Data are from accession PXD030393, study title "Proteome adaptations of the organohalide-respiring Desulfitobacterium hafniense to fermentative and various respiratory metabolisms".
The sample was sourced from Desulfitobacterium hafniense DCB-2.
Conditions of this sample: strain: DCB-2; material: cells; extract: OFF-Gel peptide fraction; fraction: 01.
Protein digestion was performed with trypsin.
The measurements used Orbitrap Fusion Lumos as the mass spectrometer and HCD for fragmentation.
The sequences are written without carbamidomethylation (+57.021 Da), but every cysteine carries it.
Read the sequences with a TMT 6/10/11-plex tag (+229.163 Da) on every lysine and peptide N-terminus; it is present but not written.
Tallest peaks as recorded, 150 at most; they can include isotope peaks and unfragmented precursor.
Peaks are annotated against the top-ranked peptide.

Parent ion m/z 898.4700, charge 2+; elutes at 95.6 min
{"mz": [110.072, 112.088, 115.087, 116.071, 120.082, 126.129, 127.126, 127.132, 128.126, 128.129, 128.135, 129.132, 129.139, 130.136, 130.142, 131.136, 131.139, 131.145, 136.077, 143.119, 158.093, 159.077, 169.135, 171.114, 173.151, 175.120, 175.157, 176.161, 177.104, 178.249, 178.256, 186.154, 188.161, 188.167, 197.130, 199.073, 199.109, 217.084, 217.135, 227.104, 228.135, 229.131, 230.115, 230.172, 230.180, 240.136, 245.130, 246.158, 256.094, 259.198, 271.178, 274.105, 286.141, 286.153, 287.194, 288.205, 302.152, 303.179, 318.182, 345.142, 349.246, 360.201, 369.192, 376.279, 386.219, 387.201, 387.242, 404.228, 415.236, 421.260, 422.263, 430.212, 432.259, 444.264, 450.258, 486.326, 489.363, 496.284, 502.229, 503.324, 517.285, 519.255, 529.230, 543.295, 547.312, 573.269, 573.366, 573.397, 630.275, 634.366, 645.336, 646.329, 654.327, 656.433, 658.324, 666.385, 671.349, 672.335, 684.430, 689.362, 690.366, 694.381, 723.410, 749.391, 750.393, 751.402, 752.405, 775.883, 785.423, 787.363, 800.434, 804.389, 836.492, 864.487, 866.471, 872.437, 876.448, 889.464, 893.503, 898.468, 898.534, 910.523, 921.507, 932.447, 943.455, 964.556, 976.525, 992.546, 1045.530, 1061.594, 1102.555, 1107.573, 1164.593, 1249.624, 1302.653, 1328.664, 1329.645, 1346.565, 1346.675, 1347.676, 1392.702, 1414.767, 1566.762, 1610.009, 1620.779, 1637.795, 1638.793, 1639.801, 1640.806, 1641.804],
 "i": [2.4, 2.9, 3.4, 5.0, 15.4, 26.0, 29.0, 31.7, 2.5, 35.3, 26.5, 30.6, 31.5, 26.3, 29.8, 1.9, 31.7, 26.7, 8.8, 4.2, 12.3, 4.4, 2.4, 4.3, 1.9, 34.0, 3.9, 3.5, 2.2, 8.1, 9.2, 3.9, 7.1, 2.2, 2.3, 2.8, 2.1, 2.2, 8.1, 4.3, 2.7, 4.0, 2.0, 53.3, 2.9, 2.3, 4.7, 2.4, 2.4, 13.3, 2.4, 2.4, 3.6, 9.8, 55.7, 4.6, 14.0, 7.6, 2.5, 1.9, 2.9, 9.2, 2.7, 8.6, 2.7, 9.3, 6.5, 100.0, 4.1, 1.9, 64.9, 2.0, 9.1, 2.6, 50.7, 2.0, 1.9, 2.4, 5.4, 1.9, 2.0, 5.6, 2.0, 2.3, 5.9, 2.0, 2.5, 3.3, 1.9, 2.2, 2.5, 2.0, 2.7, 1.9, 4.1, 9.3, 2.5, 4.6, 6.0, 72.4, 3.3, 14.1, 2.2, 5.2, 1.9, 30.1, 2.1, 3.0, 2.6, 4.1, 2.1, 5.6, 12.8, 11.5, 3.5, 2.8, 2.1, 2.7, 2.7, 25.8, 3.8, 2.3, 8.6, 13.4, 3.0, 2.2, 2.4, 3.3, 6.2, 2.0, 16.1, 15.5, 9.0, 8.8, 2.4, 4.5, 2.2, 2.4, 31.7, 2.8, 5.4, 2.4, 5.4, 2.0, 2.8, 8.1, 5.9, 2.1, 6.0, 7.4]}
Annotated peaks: immonium R-NH3 at 112.088, immonium F at 120.082, reporter ion at 126.129, reporter ion at 127.126, reporter ion at 127.132, reporter ion at 128.126, reporter ion at 128.129, reporter ion at 128.135, reporter ion at 129.132, reporter ion at 129.139, reporter ion at 130.136, reporter ion at 130.142, reporter ion at 131.136, reporter ion at 131.139, reporter ion at 131.145, immonium Y at 136.077, internal GI-CO at 143.119, y1-NH3 at 158.093, internal TG at 159.077, internal GI at 171.114, y1 at 175.120, internal DT-H2O at 199.073, internal DT at 217.084, internal PF-CO at 217.135, internal GIG at 228.135, y2-NH3 at 229.131, internal TGA at 230.115, whole tag at 230.172, internal PF at 245.130, y2 at 246.158, internal DTG-H2O at 256.094, a1 at 259.198, internal DTG at 274.105, internal DGL at 286.141, y3-NH3 at 286.153, b1 at 287.194, internal PFG at 302.152, y3 at 303.179, internal FGI at 318.182, internal DTGA at 345.142, y4-H2O at 386.219, y4-NH3 at 387.201, y4 at 404.228, internal PFGI at 415.236, a2 at 422.263, b2 at 450.258, y5-NH3 at 502.229, y5 at 519.255, internal PFGIGA at 543.295, b3 at 547.312, a4 at 666.385, y7-H2O at 671.349, y7-NH3 at 672.335, y7 at 689.362, y7 iso1 at 690.366, b4 at 694.381, a5 at 723.410, b5 at 751.402, b5 iso1 at 752.405, y8-NH3 at 787.363, y8 at 804.389, a6 at 836.492, b6 at 864.487, precursor-H2O(2+) at 889.464, precursor(2+) at 898.468, b7 at 921.507, y10 at 932.447, a8 at 964.556, b8 at 992.546, y11 at 1045.530, y12 at 1102.555, b9 at 1107.573, b10 at 1164.593, y13 at 1249.624, y14-H2O at 1328.664, y14-NH3 at 1329.645, y14 at 1346.675, y14 iso1 at 1347.676, b12 at 1392.702
Possible sequences:
1. GYPFGIGADGLDTGAR 99%
Calculated mass: 1794.9104 Da
Precursor error: +8.4 ppm
Share of listed intensity explained: 83%
Bonds covered: 15 of 15
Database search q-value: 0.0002
Protein match: Metal dependent phosphohydrolase (Dhaf_4392, B8FVJ5)
Taxon: Desulfitobacterium hafniense
Order not shown by the fragments: none